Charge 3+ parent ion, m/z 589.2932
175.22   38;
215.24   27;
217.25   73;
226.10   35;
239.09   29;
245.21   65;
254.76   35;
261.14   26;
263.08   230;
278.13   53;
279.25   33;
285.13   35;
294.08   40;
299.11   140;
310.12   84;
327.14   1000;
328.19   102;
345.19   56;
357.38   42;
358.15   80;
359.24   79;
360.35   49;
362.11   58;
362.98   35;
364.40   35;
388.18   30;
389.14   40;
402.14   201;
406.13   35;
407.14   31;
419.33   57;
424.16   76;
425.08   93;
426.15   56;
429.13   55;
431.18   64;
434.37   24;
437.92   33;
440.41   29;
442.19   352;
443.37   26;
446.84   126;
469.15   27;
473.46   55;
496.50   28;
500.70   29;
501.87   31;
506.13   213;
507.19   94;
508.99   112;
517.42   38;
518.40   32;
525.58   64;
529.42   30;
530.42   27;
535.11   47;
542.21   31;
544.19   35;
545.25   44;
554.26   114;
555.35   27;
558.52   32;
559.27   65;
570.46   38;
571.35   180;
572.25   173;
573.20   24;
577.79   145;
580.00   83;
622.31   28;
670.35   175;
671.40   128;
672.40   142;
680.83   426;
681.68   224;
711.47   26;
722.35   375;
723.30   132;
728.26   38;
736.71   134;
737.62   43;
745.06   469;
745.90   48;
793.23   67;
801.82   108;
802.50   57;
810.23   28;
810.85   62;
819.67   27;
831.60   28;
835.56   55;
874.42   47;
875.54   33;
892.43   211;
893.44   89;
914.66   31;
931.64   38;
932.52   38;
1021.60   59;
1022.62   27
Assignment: YNKPNQEGIYQHFK (prob. 0.99)
PTMs: none
Elemental formula: C81H116N22O23
Monoisotopic mass: 1764.8584 Da
Error: -0.3 ppm
Share of listed intensity explained: 26%
Bond coverage: 9 of 13
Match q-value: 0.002
Cleavage: one end was not made by the enzyme
Matched peaks:
* 294.08 = y2
* 431.18 = y3
* 559.27 = y4
* 722.35 = y5
* 835.56 = y6
* 892.43 = y7
* 446.84 = y7 2+
* 1021.60 = y8
* 680.83 = y11 2+
* 745.06 = y12 2+
* 278.13 = b2
* 406.13 = b3
* 874.42 = b7
* 723.30 = y5 isotope
* 875.54 = b7 isotope
* 893.44 = y7 isotope
* 1022.62 = y8 isotope

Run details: Derived from Thermaerobacillus caldiproteolyticus. Conditions of this sample: strain: 1A02591; material: culture supernatant (secretome); medium: casein medium (0.3% casein, 0.2% yeast extract, artificial seawater, pH 7.5); time: 12 h growth at 55°C; extract: TCA/acetone precipitated proteins, trypsin digest; genome: JAEILW000000000. The enzyme used for digestion was trypsin. Instrument: LTQ Orbitrap Elite; fragmentation: CID. Expect fragment mass errors of up to 0.5 m/z.